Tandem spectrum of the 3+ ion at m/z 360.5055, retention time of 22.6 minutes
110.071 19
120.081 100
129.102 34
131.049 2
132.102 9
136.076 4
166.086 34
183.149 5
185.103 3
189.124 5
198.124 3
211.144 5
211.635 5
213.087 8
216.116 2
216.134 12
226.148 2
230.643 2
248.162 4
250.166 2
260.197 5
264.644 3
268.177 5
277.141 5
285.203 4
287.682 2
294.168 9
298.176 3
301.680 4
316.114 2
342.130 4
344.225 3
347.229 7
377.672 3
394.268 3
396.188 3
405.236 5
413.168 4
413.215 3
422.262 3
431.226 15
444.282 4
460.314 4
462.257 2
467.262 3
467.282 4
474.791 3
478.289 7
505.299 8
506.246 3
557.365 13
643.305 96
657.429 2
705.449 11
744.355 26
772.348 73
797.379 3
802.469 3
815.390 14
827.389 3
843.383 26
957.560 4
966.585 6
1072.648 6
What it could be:
* HRHPDEAAF - 99%
Elemental formula: C47H66N16O14
Calculated mass: 1078.4944 Da
Mass error: +0.2 ppm
Bonds covered: 7 of 8
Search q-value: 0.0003
Protein's organism: Homo sapiens
Precursor neutral mass: 1078.495 Da
Order not shown by the fragments: H1-R2
Fragment ions:
| m/z | ion |
|---|---|
| 110.071 | immonium H |
| 120.081 | immonium F |
| 166.086 | y1 |
| 213.087 | int. PD |
| 216.116 | b3++ |
| 264.644 | b4++ |
| 277.141 | b2-NH3 |
| 294.168 | b2 |
| 316.114 | int. DEA |
| 342.130 | int. PDE |
| 377.672 | b6-H2O++ |
| 413.168 | int. PDEA |
| 413.215 | b3-H2O |
| 431.226 | b3 |
| 506.246 | int. RHPD |
| 643.305 | b5 |
| 744.355 | a6 |
| 772.348 | b6 |
| 815.390 | a7 |
| 843.383 | b7 |
Another precursor seems to contribute: KRHTPLSKL [z=3] - y1 132.102, y2 260.197, b2 285.203, y3 347.229, b3 422.262, y4 460.314, y5 557.365

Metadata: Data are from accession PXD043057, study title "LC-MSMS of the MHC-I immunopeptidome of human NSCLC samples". This sample is of Homo sapiens origin. Digestion protocol: none (no protease). The data come from orbitrap.